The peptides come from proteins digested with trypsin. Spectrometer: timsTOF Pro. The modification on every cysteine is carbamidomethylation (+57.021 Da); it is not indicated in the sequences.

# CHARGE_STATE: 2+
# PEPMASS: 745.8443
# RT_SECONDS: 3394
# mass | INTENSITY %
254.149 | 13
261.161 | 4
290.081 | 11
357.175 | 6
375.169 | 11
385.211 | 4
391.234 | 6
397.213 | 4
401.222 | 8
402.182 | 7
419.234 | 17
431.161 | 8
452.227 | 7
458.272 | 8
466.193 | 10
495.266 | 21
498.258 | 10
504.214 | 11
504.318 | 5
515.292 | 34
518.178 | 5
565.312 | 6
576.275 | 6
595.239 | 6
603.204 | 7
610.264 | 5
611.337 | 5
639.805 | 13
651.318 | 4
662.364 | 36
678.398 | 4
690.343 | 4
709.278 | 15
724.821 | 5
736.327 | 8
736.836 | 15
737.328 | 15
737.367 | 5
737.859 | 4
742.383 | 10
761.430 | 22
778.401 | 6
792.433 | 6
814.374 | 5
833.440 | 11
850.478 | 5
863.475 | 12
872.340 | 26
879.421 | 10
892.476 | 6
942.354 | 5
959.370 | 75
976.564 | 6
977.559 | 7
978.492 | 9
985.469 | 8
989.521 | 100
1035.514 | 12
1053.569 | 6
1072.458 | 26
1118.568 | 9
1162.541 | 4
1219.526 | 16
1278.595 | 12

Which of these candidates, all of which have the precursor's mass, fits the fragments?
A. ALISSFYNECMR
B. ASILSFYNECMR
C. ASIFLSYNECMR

Option C: ASIFLSYNECMR.

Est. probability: 99%
Interpreted peaks:
ion	m/z
y(3)	466.193
y(4)	595.239
y(5)	709.278
y(6)	872.340
y(7)	959.370
y(8)	1072.458
y(9)	1219.526
y(9)^2	610.264
b(4)	419.234
y(7)-17	942.354
b(3)-18	254.149
b(4)-18	401.222
b(8)-17	879.421
a(4)	391.234
prec-18^2	736.836
prec-17^2	737.328